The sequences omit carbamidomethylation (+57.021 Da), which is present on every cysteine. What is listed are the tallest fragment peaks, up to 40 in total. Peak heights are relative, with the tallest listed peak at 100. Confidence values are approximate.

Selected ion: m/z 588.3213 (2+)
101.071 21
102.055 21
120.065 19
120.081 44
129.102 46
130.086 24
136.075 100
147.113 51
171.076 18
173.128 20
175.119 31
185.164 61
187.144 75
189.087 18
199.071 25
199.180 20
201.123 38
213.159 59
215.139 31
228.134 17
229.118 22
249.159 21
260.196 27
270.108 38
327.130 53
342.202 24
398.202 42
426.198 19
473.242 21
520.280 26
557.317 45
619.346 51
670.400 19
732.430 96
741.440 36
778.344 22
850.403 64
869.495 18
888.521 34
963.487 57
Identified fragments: 732.430 y_6; 327.130 b_4-H2O; 619.346 y_5; 147.113 y_1; 129.102 y_1-H2O; 270.108 b_3-H2O; 888.521 y_8; 260.196 y_2; 520.280 y_4; 199.071 b_2-H2O; 130.086 y_1-NH3; 342.202 internal IVE; 102.055 a_1; 473.242 internal IVEM; 426.198 b_5-H2O; 189.087 a_2; 228.134 internal AGV
What it could be:
1. ESAGVIVEMIK: 99%
Modified residues: none
Molecular formula: C51H90N12O17S
Precursor mass error: +1.1 ppm
Matched intensity: 40%
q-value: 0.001
Measured neutral mass: 1174.628 Da
Order taken from the database: E1-A3, G4-V5, E8-M9
Probable co-eluting peptide: SGYQALPWVR (2+), giving 175.119 y_1; 557.317 y_4; 670.400 y_5; 741.440 y_6; 869.495 y_7

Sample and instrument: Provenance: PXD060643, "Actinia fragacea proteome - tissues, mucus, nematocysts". The biological material was derived from Actinia fragacea. Sample conditions: material: nematocysts; extract: SDT buffer protein extract, trypsin digest. The proteins were cleaved with trypsin. Instrument used: Q Exactive HF.